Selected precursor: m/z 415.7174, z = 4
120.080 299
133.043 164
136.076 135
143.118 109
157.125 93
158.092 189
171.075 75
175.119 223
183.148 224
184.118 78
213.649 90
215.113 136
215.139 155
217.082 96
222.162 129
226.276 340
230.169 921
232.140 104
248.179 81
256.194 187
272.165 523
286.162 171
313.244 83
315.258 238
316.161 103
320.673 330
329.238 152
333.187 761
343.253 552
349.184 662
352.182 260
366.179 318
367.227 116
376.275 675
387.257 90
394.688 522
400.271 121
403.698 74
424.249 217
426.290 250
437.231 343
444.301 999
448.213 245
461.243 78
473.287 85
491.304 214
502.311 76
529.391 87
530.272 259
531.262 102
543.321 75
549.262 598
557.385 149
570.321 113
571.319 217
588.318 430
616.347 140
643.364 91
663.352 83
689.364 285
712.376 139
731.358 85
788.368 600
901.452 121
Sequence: (+229.16)-HGFC(+57.02)GIPITDTGR
Conf.: very strong, 99%
Modifications: a TMT 6/10/11-plex tag on the N-terminus and carbamidomethylation on C4
Elemental formula: C69[13C]4H115N20[15N]O21S
Matched intensity: 39%
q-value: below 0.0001
Species: Homo sapiens
Neutral mass: 1658.840 Da
Stretches of unproven order: P7-I8
Peak assignments:
120.080	Imm-F
133.043	Imm-C(cam)
158.092	y1-17
175.119	y1
184.118	b1^2+
215.113	y2-17
230.169	tag ion
232.140	y2
286.162	b3^2+
316.161	y3-17
333.187	y3
366.179	b4^2+
367.227	b1
394.688	b5^2+
424.249	b2
448.213	y4
543.321	a3
549.262	y5
571.319	b3
788.368	b5
901.452	b6

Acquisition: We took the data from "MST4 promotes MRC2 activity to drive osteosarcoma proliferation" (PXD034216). Origin (species): Homo sapiens. Recorded for this sample: strain: SaOS-2; material: osteosarcoma cells; tmt mix: MST4 overexpression and empty vector control, three replicates each. Digested with trypsin. Acquired on Orbitrap Fusion with HCD.